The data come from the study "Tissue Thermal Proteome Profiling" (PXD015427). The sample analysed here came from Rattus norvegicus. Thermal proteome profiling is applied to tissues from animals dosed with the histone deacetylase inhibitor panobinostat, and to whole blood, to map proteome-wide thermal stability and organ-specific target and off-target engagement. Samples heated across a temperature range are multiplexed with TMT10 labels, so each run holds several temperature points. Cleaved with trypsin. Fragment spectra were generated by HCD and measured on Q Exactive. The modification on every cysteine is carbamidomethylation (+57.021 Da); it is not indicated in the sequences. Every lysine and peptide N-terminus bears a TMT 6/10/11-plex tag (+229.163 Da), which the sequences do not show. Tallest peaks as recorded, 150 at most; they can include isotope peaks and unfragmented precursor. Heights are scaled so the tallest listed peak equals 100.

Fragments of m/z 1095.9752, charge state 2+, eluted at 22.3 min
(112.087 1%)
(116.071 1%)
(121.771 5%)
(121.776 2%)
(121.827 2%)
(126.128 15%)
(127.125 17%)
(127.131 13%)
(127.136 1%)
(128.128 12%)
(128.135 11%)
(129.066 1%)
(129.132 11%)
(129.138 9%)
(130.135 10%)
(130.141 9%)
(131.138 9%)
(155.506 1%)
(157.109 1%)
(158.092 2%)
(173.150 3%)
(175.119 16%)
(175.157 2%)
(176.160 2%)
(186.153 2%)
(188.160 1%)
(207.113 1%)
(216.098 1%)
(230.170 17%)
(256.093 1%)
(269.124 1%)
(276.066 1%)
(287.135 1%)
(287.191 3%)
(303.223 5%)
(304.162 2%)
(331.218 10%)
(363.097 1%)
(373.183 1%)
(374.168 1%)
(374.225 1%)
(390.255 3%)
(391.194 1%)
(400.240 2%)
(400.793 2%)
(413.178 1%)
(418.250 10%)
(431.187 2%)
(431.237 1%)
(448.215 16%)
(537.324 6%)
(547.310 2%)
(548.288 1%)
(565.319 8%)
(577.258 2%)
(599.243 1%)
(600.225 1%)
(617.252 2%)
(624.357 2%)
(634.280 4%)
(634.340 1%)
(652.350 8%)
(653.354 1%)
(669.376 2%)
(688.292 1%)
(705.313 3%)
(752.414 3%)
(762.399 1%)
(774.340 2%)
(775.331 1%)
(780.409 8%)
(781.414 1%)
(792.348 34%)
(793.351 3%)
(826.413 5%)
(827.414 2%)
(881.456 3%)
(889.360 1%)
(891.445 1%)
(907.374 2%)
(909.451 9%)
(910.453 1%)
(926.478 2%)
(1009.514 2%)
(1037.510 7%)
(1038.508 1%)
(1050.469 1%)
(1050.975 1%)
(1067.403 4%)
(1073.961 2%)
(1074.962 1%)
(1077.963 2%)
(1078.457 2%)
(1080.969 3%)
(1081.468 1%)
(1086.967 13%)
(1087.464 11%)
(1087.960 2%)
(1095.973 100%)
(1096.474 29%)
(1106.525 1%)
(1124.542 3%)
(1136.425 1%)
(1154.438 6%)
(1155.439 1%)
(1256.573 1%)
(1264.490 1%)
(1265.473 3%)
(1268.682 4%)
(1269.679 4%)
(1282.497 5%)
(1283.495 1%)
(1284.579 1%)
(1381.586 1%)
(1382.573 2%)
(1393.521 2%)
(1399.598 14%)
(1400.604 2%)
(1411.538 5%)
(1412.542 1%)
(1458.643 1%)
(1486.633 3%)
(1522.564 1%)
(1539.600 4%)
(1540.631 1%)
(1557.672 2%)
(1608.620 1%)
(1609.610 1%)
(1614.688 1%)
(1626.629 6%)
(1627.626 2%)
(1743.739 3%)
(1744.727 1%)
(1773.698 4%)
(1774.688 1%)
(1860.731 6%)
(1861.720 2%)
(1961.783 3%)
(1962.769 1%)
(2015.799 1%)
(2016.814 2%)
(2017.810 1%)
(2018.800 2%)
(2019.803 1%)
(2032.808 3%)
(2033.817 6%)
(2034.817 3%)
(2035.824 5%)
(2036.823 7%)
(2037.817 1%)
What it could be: {"TSFSQEQSCDSAGEGSER": "99%"}
Mods: only the fixed ones; Chemical formula: C83[13C]4H136N25[15N]O38S; Calculated mass: 2189.9334 Da; Error: +1.1 ppm; Intensity explained: 86%; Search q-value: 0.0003; Source protein: Rho GTPase-activating protein 12 (Arhgap12, A0A8I6AN18); Position in protein: 189-206
Matched peaks: y(1) +R 175.12; y(2) +E 304.16; y(3) +S 391.19; y(4) +G 448.22; y(5) +E 577.26; y(6) +G 634.28; y(7) +A 705.31; y(8) +S 792.35; y(9) +D 907.37; y(10) +C 1067.40; y(11) +S 1154.44; y(12) +Q 1282.50; y(13) +E 1411.54; y(14) +Q 1539.60; y(15) +S 1626.63; y(16) +F 1773.70; y(17) +S 1860.73; b(1) +T 331.22; b(2) +S 418.25; b(3) +F 565.32; b(4) +S 652.35; b(5) +Q 780.41; b(6) +E 909.45; b(7) +Q 1037.51; b(8) +S 1124.54; b(9) +C 1284.58; b(10) +D 1399.60; b(11) +S 1486.63; b(12) +A 1557.67; b(13) +G 1614.69; b(14) +E 1743.74; b(17) +GSE 2016.81; y(1)-H2O 157.11; y(1)-NH3 158.09; y(2)-NH3 287.14; y(3)-H2O 373.18; y(3)-NH3 374.17; y(4)-NH3 431.19; y(6)-NH3 617.25; y(7)-NH3 688.29; y(8)-H2O 774.34; y(9)-H2O 889.36; y(11)-H2O 1136.43; y(12)-H2O 1264.49; y(12)-NH3 1265.47; y(13)-H2O 1393.52; y(14)-NH3 1522.56; y(15)-H2O 1608.62; b(2)-H2O 400.24; b(3)-H2O 547.31; b(4)-H2O 634.34; b(5)-H2O 762.40; b(6)-H2O 891.45; b(8)-H2O 1106.53; b(10)-H2O 1381.59; b(10)-NH3 1382.57; b(12)-NH3 1540.63; a(1) 303.22; a(2) 390.26; a(3) 537.32; a(4) 624.36; a(5) 752.41; a(6) 881.46; a(7) 1009.51; a(9) 1256.57; a(11) 1458.64; parent-H2O²⁺ 1086.97; parent²⁺ 1095.97; int AG 129.07; int SQ 216.10; int CD 276.07; int SCD 363.10; immonium R-NH3 112.09; cleaved tag 230.17; reporter 126.13; reporter 127.13; reporter 127.13; reporter 127.14; reporter 128.13; reporter 128.14; reporter 129.13; reporter 129.14; reporter 130.14; reporter 130.14; reporter 131.14; b(4)+i 653.35; b(5)+i 781.41; y(8)+i 793.35; b(6)+i 910.45; b(7)+i 1038.51; parent-H2O²⁺+i 1087.46; parent-H2O²⁺+2i 1087.96; parent²⁺+i 1096.47; y(11)+i 1155.44; y(12)+i 1283.50; b(10)+i 1400.60; y(13)+i 1412.54; y(15)-H2O+i 1609.61; y(15)+i 1627.63; y(16)+i 1774.69; y(17)+i 1861.72; b(17)+i 2017.81; b(17)+2i 2018.80; b(17)+3i 2019.80